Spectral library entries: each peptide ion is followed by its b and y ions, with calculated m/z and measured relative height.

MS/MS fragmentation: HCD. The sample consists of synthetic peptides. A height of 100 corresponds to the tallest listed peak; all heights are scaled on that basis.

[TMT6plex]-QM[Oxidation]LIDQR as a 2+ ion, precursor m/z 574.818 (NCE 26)
175.119	3	y1
303.178	100	y2
358.229	3	b1
618.348	2	b3
731.432	3	b4
846.459	62	b5
974.518	2	b6

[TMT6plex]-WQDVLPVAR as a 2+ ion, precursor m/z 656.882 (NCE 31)
175.119	54	y1
246.156	5	y2
416.250	31	b1
442.277	21	y4
544.308	14	b2
555.361	11	y5
654.430	95	y6
659.335	100	b3
758.403	43	b4
769.457	19	y7
871.488	83	b5
897.515	38	y8
968.540	2	b6
1067.609	16	b7
1138.646	21	b8

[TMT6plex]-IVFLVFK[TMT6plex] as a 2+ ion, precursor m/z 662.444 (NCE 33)
343.254	100	b1
376.276	32	y1
442.323	74	b2
523.344	70	y2
589.391	51	b3
622.413	58	y3
702.475	54	b4
735.497	41	y4
801.544	43	b5
882.565	63	y5
948.612	12	b6
981.633	71	y6

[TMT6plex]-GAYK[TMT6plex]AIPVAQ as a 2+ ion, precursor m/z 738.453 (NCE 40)
147.076	7	y1
218.114	8	y2
287.192	6	b1
358.229	10	b2
414.235	5	y4
475.297	100	b5 2+
521.292	10	b3
531.839	78	b6 2+
580.366	5	b7 2+
629.900	10	b8 2+
665.418	2	b9 2+
878.550	18	b4
949.587	11	b5
1062.671	4	b6

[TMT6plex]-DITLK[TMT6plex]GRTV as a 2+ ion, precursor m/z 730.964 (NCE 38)
345.197	53	b1
375.235	2	y3
432.257	12	y4
451.803	3	y6 2+
458.281	16	b2
502.327	4	y7 2+
515.339	8	b5 2+
543.850	3	b6 2+
558.869	100	y8 2+
621.900	31	b7 2+
672.413	20	b4
789.514	11	y5
902.598	7	y6
1003.646	18	y7
1116.730	29	y8

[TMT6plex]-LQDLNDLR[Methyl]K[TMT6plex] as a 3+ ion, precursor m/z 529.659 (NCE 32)
330.242	100	y3 2+
343.254	2	b1
376.276	4	y1
471.313	1	b2
501.319	12	y6 2+
586.340	8	b3
622.862	2	y8 2+
699.424	1	b4
928.494	15	b6

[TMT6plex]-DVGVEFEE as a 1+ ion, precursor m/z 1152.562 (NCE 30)
345.197	64	b1
424.171	2	y3
444.266	50	b2
501.287	55	b3
553.214	1	y4
600.355	76	b4
729.398	100	b5
808.372	3	y7
876.466	40	b6
1005.509	45	b7

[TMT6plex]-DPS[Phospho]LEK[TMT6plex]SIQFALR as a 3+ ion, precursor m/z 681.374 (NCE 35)
175.119	25	y1
288.203	2	y2
345.197	100	b1
359.240	2	y3
442.250	1	b2
506.309	3	y4
596.374	18	y8 2+
604.820	2	b6 2+
634.367	6	y5
660.896	8	y9 2+
717.438	15	y10 2+
747.451	2	y6
768.907	2	b9 2+
834.483	5	y7
849.463	8	y12 2+
877.960	2	b11 2+
934.502	1	b12 2+

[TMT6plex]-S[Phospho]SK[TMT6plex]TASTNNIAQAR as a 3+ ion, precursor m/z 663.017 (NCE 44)
175.119	100	y1
246.156	22	y2
374.215	14	y3
397.169	7	b1
421.233	4	b3 2+
445.252	32	y4
507.275	6	b5 2+
558.336	17	y5
573.797	4	y11 2+
672.379	16	y6
715.358	15	b9 2+
752.426	4	y12 2+
786.422	12	y7
795.942	6	y13 2+
887.469	9	y8
974.501	18	y9
1045.538	15	y10
1146.586	17	y11

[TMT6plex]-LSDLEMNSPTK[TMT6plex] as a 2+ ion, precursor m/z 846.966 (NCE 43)
343.254	44	b1
376.276	39	y1
430.286	15	b2
477.323	8	y2
545.313	100	b3
574.376	42	y3
658.397	19	b4
661.408	15	y4
775.451	6	y5
787.440	39	b5
906.492	6	y6
918.480	8	b6
1032.523	9	b7
1035.534	2	y7
1119.555	2	b8